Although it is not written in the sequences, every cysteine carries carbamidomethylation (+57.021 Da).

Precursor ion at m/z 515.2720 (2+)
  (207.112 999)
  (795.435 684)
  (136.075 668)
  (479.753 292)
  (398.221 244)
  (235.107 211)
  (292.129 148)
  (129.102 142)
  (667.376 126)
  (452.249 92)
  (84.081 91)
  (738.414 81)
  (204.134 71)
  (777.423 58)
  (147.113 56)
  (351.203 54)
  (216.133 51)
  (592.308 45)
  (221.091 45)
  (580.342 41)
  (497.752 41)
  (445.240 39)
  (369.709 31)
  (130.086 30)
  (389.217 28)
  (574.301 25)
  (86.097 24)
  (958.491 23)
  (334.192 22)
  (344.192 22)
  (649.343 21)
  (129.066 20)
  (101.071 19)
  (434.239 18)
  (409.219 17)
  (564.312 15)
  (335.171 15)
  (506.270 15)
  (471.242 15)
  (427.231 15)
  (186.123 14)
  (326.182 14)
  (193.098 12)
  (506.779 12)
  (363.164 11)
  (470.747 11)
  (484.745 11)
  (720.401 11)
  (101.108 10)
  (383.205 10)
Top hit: AYGASKTFGK
Conf.: confident
Also possible: none found
Molecular formula: C47H72N12O14; Error: +0.3 ppm; Intensity explained: 94%; Bonds covered: 9 of 9; Protein match: Replication protein A 70 kDa DNA-binding subunit (RPA1, P27694); Protein's organism: Homo sapiens; Order not fixed by the main ion series: none
Fragment ions:
ion	m/z
y1	147.113
y2	204.134
y3	351.203
y4	452.249
y5	580.342
y6	667.376
y6^2+	334.192
y7	738.414
y7^2+	369.709
y8	795.435
y8^2+	398.221
y9	958.491
y9^2+	479.753
b2	235.107
b3	292.129
b4	363.164
y1-H2O	129.102
y1-NH3	130.086
y2-H2O	186.123
y4-H2O	434.239
y7-H2O	720.401
y8-H2O	777.423
y8-H2O^2+	389.217
y9-H2O^2+	470.747
y9-NH3^2+	471.242
a2	207.112
a4	335.171
precursor-H2O^2+	506.270
GA-CO internal	101.071
GA internal	129.066
YG-CO internal	193.098
SK internal	216.133
YG internal	221.091
GASK internal	344.192
Imm-K-NH3	84.081
Imm-K	101.108
Imm-Y	136.075

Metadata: Species listed for the study: Homo sapiens and Mus musculus. Protease for the digest: trypsin. The data come from Q Exactive.